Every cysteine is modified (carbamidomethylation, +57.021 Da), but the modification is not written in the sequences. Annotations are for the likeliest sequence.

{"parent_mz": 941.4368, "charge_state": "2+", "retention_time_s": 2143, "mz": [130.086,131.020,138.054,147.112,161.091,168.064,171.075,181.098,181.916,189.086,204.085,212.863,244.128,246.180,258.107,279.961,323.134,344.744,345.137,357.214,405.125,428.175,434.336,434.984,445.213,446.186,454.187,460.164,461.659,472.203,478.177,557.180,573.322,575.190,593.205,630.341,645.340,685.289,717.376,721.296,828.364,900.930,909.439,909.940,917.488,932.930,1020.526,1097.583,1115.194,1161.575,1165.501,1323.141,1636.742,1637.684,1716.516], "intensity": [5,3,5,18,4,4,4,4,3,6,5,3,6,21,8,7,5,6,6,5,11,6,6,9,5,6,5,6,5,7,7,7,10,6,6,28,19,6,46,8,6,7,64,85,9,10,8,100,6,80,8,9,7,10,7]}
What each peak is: 147.11 = y1, 246.18 = y2, 573.32 = y5, 630.34 = y6, 717.38 = y7, 917.49 = y9, 1161.58 = y11, 645.34 = y12++, 189.09 = b2, 478.18 = b5, 593.21 = b6, 721.30 = b7, 1165.50 = b11, 130.09 = y1-NH3, 357.21 = y3-H2O, 1097.58 = y11-CH4SO, 171.08 = b2-H2O, 258.11 = b3-H2O, 345.14 = b4-H2O, 460.16 = b5-H2O, 575.19 = b6-H2O, 161.09 = a2, 909.44 = precursor-CH4SO++, 932.93 = precursor-NH3++, 244.13 = internal-DK, 405.13 = internal-SSDD, 445.21 = internal-PM[Oxidation]SI, 446.19 = internal-SDDK, 909.94 = precursor-CH4SO++ isotope
Best candidate: STSSDDKPM[Oxidation]SISGPTEVK (confidence 0.99)
Molecular formula: C76H128N20O33S; Theoretical neutral mass: 1880.8673 Da; Mass error: -4.4 ppm; Explained intensity: 79%; Backbone bonds with an ion: 10 of 17; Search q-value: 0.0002; Precursor neutral mass: 1880.859 Da

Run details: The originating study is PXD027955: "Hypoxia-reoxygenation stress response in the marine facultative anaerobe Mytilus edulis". Sample organism: Mytilus edulis. Digest: trypsin. The measurements were made on Q Exactive.